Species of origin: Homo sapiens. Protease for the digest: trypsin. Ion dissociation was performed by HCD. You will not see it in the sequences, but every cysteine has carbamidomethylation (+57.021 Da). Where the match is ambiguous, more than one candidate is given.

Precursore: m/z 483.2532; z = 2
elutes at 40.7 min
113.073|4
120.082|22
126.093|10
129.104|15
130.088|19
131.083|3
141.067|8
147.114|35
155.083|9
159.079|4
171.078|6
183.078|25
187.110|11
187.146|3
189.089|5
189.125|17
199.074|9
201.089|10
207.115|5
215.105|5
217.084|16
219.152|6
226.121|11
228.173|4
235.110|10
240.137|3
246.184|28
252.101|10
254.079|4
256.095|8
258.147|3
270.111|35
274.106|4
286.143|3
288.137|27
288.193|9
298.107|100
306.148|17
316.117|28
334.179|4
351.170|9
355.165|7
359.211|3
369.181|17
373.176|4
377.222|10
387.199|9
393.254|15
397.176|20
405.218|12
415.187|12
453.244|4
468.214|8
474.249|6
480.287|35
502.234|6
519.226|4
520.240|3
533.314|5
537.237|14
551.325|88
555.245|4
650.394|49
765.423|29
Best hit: (ac)-GTDVASFVK
Chance of being right: 99%
Modifications: acetylation on the N-terminus | Elemental formula: C43H68N10O15 | Monoisotopic mass: 964.4866 Da | Precursor error: +5.5 ppm | Bond coverage: 7 of 8 | Source protein: Dual specificity mitogen-activated protein kinase kinase 6 (MAP2K6, P52564) | Position in protein: 321-329 | Organism: Homo sapiens | Observed mass: 964.492 Da | Stretches of unproven order: G1-T2
Matched peaks:
120.082 → Imm-F
129.104 → y1-H2O
130.088 → y1-NH3
131.083 → AS-CO internal
141.067 → AS-H2O internal
147.114 → y1
159.079 → AS internal
183.078 → b2-H2O
187.110 → DV-CO internal
189.089 → TD-CO internal
199.074 → TD-H2O internal
201.089 → b2
207.115 → SF-CO internal
215.105 → DV internal
217.084 → TD internal
228.173 → y2-H2O
235.110 → SF internal
240.137 → VAS-H2O internal
246.184 → y2
258.147 → VAS internal
286.143 → DVA internal
288.137 → ASF-H2O internal
298.107 → b3-H2O
306.148 → ASF internal
316.117 → b3
334.179 → SFV internal
373.176 → DVAS internal
393.254 → y3
397.176 → b4-H2O
405.218 → VASF internal
415.187 → b4
468.214 → b5-H2O
474.249 → precursor-H2O++
480.287 → y4
533.314 → y5-H2O
551.325 → y5
555.245 → b6-H2O
650.394 → y6
765.423 → y7